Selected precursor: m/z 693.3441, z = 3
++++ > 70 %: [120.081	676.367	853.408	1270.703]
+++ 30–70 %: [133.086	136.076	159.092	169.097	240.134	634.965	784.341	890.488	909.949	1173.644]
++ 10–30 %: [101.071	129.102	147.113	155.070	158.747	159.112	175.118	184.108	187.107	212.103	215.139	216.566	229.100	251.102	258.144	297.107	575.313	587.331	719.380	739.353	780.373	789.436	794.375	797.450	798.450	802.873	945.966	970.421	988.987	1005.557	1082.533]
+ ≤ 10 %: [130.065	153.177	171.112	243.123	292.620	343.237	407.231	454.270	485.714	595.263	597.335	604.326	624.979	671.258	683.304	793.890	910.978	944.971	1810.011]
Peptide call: NHTGC(+57.02)TLWFATLTTTPTR
Conf.: 99%
PTMs: carbamidomethylation on C5 | Formula: C91H140N26O28S | Monoisotopic mass: 2077.0051 Da | Precursor error: +2.6 ppm | Cleavages seen: 10 of 17 | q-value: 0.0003 | Neutral mass: 2077.010 Da
Marked peaks: 120.08 imm(F); 159.09 imm(W); 175.12 y(1); 485.71 b(8)^2; 575.31 y(5); 671.26 b(6); 676.37 y(6); 784.34 b(7); 789.44 y(7); 793.89 b(14)-H2O^2; 794.38 b(14)-NH3^2; 802.87 b(14)^2; 853.41 b(15)^2; 890.49 y(8); 970.42 b(8)

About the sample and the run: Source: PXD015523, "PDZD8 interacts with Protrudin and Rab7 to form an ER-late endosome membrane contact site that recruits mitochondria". In terms of species, the sample is from Homo sapiens. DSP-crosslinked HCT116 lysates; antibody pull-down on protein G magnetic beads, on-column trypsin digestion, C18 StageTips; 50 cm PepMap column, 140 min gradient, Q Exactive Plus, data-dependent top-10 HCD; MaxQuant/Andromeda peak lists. Sample conditions: strain: HCT116; material: cells; treatment: DSP crosslinking; extract: immunoprecipitation, on-bead tryptic digest. Proteins were subjected to digestion with trypsin. Mass spectrometer: Q Exactive Plus. Charge deconvolution was applied to those fragments whose charge was readable.